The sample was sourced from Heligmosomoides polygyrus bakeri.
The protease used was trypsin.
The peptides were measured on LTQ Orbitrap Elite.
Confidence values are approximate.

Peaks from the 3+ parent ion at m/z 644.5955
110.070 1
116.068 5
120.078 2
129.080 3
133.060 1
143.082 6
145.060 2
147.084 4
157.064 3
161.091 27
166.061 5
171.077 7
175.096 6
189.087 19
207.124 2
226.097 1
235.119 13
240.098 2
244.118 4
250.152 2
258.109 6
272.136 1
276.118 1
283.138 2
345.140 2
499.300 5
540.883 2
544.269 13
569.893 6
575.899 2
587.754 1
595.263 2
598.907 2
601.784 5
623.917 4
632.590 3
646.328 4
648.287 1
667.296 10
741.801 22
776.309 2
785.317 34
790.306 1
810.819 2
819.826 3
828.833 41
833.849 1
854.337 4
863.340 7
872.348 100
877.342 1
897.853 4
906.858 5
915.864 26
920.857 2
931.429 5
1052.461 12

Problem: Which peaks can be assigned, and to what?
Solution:
499.300	y4
250.152	y4^2
931.429	y7 +PWC(+45.99)
544.269	y8^2 +R
601.784	y9^2 +D
667.296	y10^2 +M
741.801	y11^2 +C(+45.99)
785.317	y12^2 +S
828.833	y13^2 +S
872.348	y14^2 +S
915.864	y15^2 +S
189.087	b2 +TS
276.118	b3 +S
272.136	y2-NH3
776.309	y12-H2O^2
819.826	y13-H2O^2
863.340	y14-H2O^2
906.858	y15-H2O^2
171.077	b2-H2O
258.109	b3-H2O
345.140	b4-H2O
161.091	a2

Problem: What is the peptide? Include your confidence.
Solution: TSSSSC(+45.99)MDRPWC(+45.99)PINR
Assignment confidence: 99%

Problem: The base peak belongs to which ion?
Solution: m/z 872.348 is y14^2: the last 14 residues (SSSCMDRPWCPINR), charge 2+.

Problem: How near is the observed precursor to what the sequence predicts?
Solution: Computed m/z 644.5945, giving +1.6 ppm error.